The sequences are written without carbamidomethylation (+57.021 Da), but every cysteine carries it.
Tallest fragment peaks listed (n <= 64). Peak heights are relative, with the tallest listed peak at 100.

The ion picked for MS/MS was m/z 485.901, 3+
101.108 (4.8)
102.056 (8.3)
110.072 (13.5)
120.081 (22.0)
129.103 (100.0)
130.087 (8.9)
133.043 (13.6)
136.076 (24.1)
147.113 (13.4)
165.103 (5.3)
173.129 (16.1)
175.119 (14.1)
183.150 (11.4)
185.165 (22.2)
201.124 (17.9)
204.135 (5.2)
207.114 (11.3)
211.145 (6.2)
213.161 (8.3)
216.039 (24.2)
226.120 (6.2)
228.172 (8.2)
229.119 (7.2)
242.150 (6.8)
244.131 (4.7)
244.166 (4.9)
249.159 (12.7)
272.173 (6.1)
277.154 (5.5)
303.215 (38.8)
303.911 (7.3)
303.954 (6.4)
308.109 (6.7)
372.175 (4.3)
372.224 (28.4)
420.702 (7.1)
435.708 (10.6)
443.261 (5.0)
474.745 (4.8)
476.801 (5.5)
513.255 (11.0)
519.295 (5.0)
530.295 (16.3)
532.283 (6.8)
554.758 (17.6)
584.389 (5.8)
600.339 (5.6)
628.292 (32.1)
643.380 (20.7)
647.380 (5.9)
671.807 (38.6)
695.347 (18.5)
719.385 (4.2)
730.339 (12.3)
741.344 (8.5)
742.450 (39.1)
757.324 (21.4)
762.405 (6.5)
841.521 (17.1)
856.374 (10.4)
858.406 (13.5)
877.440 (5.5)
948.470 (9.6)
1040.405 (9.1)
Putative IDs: {"ISFCADDKTDKR": "secure, 99%"}
Backbone bonds with an ion: 10 of 11
Protein: PTB domain-containing engulfment adapter protein 1 (Gulp1, Q8K2A1)
Measured neutral mass: 1454.681 Da
Residues the ladder does not order: T9-D10
Assigned peaks:
175.119: y1
303.215: y2
519.295: y4
647.380: y5
762.405: y6
877.440: y7
948.470: y8
474.745: y8^2
554.758: y9^2
628.292: y10^2
671.807: y11^2
201.124: b2
173.129: a2
101.108: immonium K
120.081: immonium F
133.043: immonium C(cam)

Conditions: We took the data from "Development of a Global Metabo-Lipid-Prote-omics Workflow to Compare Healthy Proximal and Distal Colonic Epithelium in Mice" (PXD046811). The sample material stems from Mus musculus. Experimental condition: genotype: wild type; health: healthy. Enzymatic digestion was performed using trypsin. Spectra were recorded on Q Exactive HF-X using HCD fragmentation.